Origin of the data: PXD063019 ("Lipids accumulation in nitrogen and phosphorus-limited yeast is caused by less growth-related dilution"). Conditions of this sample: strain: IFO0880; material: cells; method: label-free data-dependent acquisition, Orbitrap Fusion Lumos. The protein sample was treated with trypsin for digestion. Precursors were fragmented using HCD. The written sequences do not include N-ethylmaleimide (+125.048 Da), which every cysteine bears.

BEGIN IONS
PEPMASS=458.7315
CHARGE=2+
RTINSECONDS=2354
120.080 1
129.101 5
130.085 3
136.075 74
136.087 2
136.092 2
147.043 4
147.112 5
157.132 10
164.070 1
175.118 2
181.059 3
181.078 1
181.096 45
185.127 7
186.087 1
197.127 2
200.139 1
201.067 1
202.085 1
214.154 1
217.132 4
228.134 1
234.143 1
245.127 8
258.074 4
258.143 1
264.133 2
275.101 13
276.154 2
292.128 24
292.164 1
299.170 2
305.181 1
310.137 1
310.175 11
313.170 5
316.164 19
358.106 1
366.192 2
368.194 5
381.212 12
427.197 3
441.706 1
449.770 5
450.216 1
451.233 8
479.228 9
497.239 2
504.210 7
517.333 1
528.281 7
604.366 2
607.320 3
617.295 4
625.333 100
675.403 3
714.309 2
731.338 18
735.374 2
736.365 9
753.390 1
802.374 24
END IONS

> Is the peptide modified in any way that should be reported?
No, nothing to report.

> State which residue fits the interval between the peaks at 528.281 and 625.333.
The distance between the peaks is 97.052, which fits the residue mass of proline (P), 97.053.

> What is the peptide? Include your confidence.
{"YQPFAYK": "confident, 99%"}

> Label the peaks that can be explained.
147.112 y1, 310.175 y2, 381.212 y3, 528.281 y4, 625.333 y5, 313.170 y5²⁺, 753.390 y6, 292.128 b2, 129.101 y1-H2O, 130.085 y1-NH3, 292.164 y2-H2O, 736.365 y6-NH3, 275.101 b2-NH3, 264.133 a2, 450.216 p-NH3²⁺, 217.132 int. PF-CO, 245.127 int. PF, 316.164 int. PFA, 479.228 int. PFAY, 120.080 immonium F, 136.075 immonium Y
Likely also present: IANLCEK, charge 2, m/z 458.23; its peaks: 185.127 b2, 276.154 y2, 299.170 b3, 504.210 y3, 617.295 y4, 731.338 y5, 802.374 y6